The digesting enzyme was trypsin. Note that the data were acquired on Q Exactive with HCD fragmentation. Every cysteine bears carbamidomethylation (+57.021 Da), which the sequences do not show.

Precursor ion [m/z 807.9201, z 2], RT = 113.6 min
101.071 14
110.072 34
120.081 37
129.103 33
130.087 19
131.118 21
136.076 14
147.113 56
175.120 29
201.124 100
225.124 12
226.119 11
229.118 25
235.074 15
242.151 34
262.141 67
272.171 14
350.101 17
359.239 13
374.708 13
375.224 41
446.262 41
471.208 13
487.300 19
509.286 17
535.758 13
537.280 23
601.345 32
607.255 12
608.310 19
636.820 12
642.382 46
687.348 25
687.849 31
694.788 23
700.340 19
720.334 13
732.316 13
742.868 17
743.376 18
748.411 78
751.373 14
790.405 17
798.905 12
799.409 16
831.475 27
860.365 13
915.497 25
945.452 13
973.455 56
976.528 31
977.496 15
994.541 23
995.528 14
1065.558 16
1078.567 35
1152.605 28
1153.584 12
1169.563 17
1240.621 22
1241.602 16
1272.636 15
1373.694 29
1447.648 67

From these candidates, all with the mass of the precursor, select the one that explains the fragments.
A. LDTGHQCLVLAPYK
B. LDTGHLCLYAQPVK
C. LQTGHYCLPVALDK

It's C: LQTGHYCLPVALDK. Count of matched b and y ions: 3 for A, 3 for B and 21 for C.

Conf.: 99%
Peak assignments:
m/z 147.113: y1
m/z 262.141: y2
m/z 375.224: y3
m/z 446.262: y4
m/z 642.382: y6
m/z 915.497: y8
m/z 1078.567: y9
m/z 608.310: y10²⁺
m/z 1272.636: y11
m/z 636.820: y11²⁺
m/z 1373.694: y12
m/z 687.348: y12²⁺
m/z 751.373: y13²⁺
m/z 242.151: b2
m/z 537.280: b5
m/z 700.340: b6
m/z 860.365: b7
m/z 973.455: b8
m/z 535.758: b9²⁺
m/z 1169.563: b10
m/z 1240.621: b11
m/z 129.103: y1-H2O
m/z 130.087: y1-NH3
m/z 742.868: y13-NH3²⁺
m/z 225.124: b2-NH3
m/z 509.286: a5
m/z 798.905: p-H2O²⁺
m/z 799.409: p-NH3²⁺
m/z 201.124: internal-LD-CO
m/z 229.118: internal-LD
m/z 101.071: Q immonium
m/z 110.072: H immonium
m/z 136.076: Y immonium
m/z 687.849: y12²⁺+i
m/z 743.376: y13-NH3²⁺+i